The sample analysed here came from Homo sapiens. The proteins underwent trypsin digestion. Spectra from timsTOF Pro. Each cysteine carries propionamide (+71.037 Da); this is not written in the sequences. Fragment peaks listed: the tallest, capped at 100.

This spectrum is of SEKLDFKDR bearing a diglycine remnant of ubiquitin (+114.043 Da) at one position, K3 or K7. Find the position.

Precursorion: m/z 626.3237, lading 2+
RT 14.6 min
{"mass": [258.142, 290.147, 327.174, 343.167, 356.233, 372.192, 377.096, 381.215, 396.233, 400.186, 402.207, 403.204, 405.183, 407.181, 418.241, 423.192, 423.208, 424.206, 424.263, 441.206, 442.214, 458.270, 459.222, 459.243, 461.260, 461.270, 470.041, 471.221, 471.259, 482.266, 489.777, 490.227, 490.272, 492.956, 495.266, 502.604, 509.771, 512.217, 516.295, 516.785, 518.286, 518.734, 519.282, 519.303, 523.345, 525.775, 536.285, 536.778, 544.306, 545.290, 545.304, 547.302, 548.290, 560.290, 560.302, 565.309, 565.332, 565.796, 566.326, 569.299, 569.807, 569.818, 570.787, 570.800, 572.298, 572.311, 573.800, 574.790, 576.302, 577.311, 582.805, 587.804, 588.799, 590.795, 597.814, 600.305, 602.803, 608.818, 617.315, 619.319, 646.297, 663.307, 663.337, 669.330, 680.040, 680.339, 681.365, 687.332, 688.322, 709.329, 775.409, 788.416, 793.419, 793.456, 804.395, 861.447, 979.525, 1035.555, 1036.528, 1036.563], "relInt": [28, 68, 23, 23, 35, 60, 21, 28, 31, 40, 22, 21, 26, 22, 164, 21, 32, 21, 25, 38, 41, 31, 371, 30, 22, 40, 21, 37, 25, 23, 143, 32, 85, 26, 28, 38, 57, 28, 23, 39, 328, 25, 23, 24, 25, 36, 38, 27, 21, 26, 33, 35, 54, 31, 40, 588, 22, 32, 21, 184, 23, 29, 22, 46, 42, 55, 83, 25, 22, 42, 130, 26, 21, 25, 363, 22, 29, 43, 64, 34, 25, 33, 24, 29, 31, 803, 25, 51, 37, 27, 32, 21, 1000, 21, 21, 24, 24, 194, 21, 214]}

ion(s): y4 at 565.309, y5 at 680.339 and y6 at 793.419 | fits: K3 | does not fit: K7. Localized to K3: SEK(gg)LDFKDR.

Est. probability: 90%
What each peak is: y2 (290.147) | y3 (418.241) | b3-H2O (441.206) | b3 (459.222) | int(K(gg)LD) (471.259) | y7-NH3++ (509.771) | y7++ (518.286) | a4 (544.306) | y4-H2O (547.302) | y4-NH3 (548.290) | y4 (565.309) | b4 (572.298) | y8-H2O++ (573.800) | y8++ (582.805) | p-H2O++ (617.315) | y5-NH3 (663.307) | b5-H2O (669.330) | y5 (680.339) | b5 (687.332) | y6-H2O (775.409) | y6 (793.419) | y7 (1035.555) | y7 iso1 (1036.563)